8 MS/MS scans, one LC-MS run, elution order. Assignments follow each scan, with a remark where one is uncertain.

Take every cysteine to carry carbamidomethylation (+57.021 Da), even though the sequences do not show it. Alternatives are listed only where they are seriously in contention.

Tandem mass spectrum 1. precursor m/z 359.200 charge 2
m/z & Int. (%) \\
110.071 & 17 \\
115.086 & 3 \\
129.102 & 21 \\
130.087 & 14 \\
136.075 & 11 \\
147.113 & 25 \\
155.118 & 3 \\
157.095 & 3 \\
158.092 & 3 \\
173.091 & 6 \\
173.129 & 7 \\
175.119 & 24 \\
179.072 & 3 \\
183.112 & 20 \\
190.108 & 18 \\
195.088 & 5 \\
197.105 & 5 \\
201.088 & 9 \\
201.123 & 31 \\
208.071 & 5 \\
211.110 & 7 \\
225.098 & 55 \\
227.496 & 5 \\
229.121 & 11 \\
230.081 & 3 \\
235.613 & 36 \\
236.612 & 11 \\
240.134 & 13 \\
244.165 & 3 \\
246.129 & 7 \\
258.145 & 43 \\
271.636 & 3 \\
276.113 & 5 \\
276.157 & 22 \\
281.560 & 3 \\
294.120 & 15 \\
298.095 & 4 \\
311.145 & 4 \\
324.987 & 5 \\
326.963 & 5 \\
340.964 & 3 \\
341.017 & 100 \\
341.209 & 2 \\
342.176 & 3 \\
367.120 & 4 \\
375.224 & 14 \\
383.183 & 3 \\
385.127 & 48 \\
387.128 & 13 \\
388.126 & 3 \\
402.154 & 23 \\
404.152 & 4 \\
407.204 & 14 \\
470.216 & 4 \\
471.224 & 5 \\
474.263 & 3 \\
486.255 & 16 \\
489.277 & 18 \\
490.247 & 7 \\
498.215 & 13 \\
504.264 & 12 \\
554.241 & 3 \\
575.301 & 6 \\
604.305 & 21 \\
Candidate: no reliable match

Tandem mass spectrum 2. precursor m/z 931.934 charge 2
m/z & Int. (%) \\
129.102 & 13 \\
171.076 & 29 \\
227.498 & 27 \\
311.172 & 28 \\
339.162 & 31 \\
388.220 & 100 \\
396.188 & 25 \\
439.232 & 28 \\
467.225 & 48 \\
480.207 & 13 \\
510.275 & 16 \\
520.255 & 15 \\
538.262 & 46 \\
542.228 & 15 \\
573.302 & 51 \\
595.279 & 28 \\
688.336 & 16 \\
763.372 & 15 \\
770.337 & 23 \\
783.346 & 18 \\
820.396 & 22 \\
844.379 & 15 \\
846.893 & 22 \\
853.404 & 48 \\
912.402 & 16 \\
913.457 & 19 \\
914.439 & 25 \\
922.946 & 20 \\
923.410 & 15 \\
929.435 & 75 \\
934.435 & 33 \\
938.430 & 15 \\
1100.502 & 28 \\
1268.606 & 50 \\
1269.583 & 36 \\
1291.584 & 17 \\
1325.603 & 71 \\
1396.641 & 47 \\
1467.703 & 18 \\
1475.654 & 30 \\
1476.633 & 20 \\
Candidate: no reliable match

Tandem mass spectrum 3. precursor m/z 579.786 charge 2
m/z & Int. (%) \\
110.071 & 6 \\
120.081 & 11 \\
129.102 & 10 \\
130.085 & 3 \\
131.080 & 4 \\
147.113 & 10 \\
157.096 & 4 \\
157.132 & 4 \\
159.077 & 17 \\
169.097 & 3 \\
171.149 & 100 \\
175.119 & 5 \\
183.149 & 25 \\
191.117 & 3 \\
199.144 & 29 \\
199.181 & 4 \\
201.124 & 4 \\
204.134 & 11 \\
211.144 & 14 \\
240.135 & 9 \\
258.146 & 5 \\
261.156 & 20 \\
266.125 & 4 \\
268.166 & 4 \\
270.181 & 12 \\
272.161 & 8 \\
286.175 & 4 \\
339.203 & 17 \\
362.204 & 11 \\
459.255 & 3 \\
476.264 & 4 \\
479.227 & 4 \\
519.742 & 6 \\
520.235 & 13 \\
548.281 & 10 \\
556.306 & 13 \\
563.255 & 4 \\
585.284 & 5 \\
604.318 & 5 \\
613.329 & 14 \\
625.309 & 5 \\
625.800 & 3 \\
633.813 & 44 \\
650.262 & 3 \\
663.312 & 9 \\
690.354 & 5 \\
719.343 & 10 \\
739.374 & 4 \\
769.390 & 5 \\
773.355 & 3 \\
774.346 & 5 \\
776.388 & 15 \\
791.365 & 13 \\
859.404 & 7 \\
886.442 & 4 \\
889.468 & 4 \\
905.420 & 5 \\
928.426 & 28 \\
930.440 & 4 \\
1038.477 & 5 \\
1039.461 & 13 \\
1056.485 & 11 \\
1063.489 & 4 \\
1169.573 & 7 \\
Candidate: no peptide assigned

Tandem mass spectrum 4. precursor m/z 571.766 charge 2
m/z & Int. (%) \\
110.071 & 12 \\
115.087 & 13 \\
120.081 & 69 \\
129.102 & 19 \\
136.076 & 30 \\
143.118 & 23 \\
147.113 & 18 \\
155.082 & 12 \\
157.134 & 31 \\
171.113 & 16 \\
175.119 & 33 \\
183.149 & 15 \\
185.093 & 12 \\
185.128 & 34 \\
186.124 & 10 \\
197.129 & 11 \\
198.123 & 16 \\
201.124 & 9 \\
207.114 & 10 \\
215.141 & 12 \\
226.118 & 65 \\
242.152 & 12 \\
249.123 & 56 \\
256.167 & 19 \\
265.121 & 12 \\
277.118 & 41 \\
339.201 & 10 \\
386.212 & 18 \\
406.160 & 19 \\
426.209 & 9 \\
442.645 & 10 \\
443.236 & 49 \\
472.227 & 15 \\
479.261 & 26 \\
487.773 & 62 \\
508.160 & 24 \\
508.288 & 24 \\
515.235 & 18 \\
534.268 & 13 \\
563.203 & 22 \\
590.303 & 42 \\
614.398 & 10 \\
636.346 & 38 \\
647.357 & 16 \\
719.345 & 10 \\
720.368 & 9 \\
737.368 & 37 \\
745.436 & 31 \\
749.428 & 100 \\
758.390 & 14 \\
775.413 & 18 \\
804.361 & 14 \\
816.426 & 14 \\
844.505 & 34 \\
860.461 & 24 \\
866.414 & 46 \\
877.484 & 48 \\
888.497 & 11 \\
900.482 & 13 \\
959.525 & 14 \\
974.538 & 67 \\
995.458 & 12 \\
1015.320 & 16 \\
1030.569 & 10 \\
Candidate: unknown
Several fragments fit a peptide of similar m/z: LAALQLMQQK, 2+, precursor 572.33. Ions: y1 147.11, b2 185.13, b3 256.17, y4 534.27, y5 647.36, y6 775.41, y7 888.50, y9 1030.57

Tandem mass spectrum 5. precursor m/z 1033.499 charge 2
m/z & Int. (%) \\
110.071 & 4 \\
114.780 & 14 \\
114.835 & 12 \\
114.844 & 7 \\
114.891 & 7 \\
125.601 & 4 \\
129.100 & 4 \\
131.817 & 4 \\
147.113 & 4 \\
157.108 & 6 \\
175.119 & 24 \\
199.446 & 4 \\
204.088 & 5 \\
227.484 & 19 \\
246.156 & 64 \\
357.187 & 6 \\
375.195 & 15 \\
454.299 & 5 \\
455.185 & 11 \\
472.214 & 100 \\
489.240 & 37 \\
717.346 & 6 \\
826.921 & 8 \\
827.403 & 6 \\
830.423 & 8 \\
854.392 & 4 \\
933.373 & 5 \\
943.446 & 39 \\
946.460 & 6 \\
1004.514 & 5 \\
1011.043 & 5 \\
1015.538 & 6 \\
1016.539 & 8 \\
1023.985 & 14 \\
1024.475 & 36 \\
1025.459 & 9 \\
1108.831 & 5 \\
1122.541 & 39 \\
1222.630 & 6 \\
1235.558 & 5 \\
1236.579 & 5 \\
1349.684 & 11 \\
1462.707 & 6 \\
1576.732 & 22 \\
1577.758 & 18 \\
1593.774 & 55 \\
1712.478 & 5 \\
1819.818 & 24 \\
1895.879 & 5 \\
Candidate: unknown

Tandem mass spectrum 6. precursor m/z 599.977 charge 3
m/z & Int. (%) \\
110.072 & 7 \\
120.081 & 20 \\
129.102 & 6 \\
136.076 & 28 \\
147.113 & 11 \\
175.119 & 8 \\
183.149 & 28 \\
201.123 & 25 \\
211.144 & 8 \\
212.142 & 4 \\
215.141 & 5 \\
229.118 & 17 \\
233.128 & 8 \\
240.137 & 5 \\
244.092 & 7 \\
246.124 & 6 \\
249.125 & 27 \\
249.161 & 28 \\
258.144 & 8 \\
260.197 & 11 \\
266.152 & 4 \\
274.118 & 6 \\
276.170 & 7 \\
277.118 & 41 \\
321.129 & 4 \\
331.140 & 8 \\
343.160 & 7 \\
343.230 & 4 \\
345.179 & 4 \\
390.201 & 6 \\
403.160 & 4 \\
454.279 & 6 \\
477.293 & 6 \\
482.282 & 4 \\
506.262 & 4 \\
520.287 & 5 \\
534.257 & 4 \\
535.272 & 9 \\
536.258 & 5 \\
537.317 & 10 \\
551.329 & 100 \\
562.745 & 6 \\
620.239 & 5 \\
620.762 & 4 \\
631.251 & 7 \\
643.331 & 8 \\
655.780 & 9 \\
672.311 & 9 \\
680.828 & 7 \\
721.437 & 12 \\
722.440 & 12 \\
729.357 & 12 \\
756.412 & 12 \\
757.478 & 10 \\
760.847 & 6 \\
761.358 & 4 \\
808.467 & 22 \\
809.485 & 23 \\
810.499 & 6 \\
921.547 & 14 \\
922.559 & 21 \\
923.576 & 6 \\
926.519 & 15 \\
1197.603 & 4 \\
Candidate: no reliable match

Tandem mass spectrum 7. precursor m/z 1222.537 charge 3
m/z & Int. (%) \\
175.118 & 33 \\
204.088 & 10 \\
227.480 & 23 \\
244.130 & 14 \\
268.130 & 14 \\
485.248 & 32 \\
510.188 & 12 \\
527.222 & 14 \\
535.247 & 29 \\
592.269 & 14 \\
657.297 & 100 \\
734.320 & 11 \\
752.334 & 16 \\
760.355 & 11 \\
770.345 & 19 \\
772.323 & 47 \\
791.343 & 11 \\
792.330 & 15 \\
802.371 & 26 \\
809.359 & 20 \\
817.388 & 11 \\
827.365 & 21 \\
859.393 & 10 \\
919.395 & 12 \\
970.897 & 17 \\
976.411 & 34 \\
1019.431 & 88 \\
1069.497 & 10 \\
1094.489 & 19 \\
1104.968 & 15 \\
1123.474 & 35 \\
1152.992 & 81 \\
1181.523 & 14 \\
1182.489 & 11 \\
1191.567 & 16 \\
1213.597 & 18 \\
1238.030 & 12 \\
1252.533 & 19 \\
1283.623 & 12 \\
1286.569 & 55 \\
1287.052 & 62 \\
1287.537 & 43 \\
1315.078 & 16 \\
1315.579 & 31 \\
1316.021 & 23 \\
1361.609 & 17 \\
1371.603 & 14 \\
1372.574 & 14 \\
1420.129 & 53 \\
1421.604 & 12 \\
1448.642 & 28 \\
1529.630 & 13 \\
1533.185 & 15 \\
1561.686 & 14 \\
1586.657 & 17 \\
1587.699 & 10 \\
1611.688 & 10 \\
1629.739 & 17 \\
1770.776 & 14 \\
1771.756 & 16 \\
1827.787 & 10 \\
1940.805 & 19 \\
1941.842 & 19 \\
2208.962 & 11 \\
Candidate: no confident match

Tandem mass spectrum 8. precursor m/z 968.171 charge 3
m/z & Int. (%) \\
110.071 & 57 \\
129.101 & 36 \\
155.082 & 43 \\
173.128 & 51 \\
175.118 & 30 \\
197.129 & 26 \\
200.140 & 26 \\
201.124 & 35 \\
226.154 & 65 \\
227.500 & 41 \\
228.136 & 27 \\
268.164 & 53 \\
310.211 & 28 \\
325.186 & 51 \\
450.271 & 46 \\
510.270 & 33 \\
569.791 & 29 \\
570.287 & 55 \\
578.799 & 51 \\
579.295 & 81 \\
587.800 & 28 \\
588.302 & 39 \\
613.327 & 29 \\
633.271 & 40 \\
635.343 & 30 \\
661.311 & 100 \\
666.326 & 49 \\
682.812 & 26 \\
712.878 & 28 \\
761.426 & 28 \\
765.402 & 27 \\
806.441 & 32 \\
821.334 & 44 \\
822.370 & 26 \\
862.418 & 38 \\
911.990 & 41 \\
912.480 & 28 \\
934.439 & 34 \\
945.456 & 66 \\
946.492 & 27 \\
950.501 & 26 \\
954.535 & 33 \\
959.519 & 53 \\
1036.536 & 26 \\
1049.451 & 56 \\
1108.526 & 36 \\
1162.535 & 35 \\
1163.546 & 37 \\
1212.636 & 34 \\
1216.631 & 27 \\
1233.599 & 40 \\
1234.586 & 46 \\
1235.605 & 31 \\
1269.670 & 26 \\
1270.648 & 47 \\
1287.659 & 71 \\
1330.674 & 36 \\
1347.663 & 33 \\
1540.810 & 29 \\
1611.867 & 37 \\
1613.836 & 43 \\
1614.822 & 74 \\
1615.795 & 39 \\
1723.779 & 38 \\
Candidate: unassigned

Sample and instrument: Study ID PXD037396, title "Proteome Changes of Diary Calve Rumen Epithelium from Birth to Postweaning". Sample source (organism): Bos taurus. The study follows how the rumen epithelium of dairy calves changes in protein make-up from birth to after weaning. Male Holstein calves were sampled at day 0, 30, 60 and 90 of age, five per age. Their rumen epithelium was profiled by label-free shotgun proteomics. Experimental condition: strain: Holstein; material: rumen epithelium. The peptides result from digestion with trypsin. Data were collected with HCD fragmentation on Q Exactive HF.